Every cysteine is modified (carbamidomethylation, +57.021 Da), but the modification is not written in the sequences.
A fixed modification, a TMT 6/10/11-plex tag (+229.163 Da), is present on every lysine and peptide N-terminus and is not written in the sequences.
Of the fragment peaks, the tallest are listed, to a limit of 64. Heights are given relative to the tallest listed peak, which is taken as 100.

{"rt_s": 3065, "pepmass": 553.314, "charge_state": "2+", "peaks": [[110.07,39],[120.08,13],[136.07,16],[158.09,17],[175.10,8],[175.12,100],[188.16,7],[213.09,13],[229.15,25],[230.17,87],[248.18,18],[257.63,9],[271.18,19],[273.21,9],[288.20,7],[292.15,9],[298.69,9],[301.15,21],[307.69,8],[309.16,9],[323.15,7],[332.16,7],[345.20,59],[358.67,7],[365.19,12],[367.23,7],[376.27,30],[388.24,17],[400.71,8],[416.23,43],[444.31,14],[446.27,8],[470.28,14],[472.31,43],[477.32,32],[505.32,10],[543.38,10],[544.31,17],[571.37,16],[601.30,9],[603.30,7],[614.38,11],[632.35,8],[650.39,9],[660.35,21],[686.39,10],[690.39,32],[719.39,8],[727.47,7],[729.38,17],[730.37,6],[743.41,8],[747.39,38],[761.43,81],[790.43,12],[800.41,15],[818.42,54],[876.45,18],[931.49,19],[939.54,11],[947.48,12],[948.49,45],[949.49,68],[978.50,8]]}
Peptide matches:
  DAPFSALR | 99%
Mods: only the fixed ones
Calculated mass: 1104.6130 Da
Backbone bonds with an ion: 6 of 7
Source protein: A-kinase anchoring protein 17A (Akap17a, A0AAA9WW07)
Protein positions: 63-70
Species: Mus musculus
Measured neutral mass: 1104.613 Da
Order not fixed by the main ion series: P3-F4
Identified fragments:
* 175.12 = y1+
* 288.20 = y2+
* 446.27 = y4+
* 690.39 = y6+
* 761.43 = y7+
* 345.20 = b1+
* 416.23 = b2+
* 660.35 = b4+
* 747.39 = b5+
* 818.42 = b6+
* 158.09 = y1-NH3+
* 271.18 = y2-NH3+
* 743.41 = y7-H2O+
* 729.38 = b5-H2O+
* 800.41 = b6-H2O+
* 388.24 = a2+
* 719.39 = a5+
* 790.43 = a6+
* 544.31 = p-H2O++
* 332.16 = internal-PFS
* 120.08 = imm F
* 230.17 = cleaved tag

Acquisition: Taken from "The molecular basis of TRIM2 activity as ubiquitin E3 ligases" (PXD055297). The study covers Homo sapiens and Mus musculus. Sample conditions: method: TMT isobaric labelling, high pH reversed-phase fractionation, nanoLC-MS/MS DDA; fraction: fraction 10. Enzyme: trypsin. Peptide fragmentation: HCD.